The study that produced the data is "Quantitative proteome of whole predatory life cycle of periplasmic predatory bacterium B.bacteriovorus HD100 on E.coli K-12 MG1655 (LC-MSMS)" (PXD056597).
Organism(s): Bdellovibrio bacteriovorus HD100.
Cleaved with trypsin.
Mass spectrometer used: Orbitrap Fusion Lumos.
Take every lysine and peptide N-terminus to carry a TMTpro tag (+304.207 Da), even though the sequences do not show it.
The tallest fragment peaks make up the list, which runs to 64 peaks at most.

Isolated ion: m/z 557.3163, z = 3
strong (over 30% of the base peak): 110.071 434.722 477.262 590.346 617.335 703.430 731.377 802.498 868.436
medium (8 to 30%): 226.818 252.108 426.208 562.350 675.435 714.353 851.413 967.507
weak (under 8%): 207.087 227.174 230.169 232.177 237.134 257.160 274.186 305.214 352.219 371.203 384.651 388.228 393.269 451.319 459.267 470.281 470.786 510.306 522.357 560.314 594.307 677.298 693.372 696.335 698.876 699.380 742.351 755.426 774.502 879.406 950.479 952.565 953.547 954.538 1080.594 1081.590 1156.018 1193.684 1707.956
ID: GDLLVHNGTANVR, probability 99%
Chemical formula: C65[13C]7H121N21[15N]2O22 | Calculated mass: 1668.9232 Da | Mass error: +2.3 ppm | Backbone bonds with an ion: 10 of 12 | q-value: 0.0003 | Taxon: Bdellovibrio bacteriovorus
Marked peaks:
| m/z | ion |
|---|---|
| 110.071 | immonium H |
| 227.174 | LL internal |
| 237.134 | VH internal |
| 252.108 | HN internal |
| 257.160 | y2-NH3 |
| 274.186 | y2 |
| 305.214 | tag ion |
| 371.203 | y3-NH3 |
| 388.228 | y3 |
| 426.208 | y8-NH3^2+ |
| 434.722 | y8^2+ |
| 459.267 | y4 |
| 470.281 | b6^2+ |
| 470.786 | b6^2+ iso1 |
| 477.262 | b2 |
| 560.314 | y5 |
| 562.350 | a3 |
| 590.346 | b3 |
| 617.335 | y6 |
| 675.435 | a4 |
| 698.876 | b11^2+ |
| 699.380 | b11^2+ iso1 |
| 703.430 | b4 |
| 714.353 | y7-NH3 |
| 731.377 | y7 |
| 774.502 | a5 |
| 802.498 | b5 |
| 851.413 | y8-NH3 |
| 868.436 | y8 |
| 950.479 | y9-NH3 |
| 967.507 | y9 |
| 1080.594 | y10 |
| 1081.590 | y10 iso1 |